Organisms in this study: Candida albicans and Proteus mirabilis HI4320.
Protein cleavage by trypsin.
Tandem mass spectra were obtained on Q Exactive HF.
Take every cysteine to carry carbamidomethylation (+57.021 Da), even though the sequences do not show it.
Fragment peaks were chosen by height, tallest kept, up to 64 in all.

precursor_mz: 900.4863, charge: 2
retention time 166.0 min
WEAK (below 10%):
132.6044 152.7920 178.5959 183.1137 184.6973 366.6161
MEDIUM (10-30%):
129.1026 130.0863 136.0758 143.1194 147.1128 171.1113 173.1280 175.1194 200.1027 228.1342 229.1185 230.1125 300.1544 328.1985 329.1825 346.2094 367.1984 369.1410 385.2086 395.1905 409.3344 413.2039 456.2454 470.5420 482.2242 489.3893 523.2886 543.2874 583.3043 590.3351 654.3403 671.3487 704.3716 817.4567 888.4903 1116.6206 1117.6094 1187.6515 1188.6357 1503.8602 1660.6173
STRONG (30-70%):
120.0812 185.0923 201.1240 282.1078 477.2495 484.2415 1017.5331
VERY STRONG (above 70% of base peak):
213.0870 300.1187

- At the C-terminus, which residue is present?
  Lysine, symbol K.

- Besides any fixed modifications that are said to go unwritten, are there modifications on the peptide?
  No, none.

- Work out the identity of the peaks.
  {"147.1128": "y1 +K", "346.2094": "y3 +QA", "477.2495": "y4 +M", "590.3351": "y5 +L", "704.3716": "y6 +N", "817.4567": "y7 +L", "888.4903": "y8 +A", "1017.5331": "y9 +E", "1116.6206": "y10 +V", "1187.6515": "y11 +A", "201.1240": "b2 +IS", "413.2039": "b4 +PD", "129.1026": "y1-H2O", "130.0863": "y1-NH3", "328.1985": "y3-H2O", "329.1825": "y3-NH3", "183.1137": "b2-H2O", "395.1905": "b4-H2O", "482.2242": "b5-H2O", "173.1280": "a2", "385.2086": "a4", "282.1078": "internal SPD-H2O", "300.1187": "internal SPD", "300.1544": "internal AVE", "484.2415": "internal PDSLA"}

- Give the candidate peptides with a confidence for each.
  ISPDSLAVEALNLMQAK (99%)

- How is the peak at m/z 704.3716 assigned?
  The signal at m/z 704.3716 corresponds to y6, namely the last 6 residues (NLMQAK), charge 1+.

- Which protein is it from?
  Arabinose 5-phosphate isomerase (kdsD, B4EXK3, Proteus mirabilis), residues 282 to 298.

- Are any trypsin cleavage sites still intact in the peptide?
  No missed cleavages.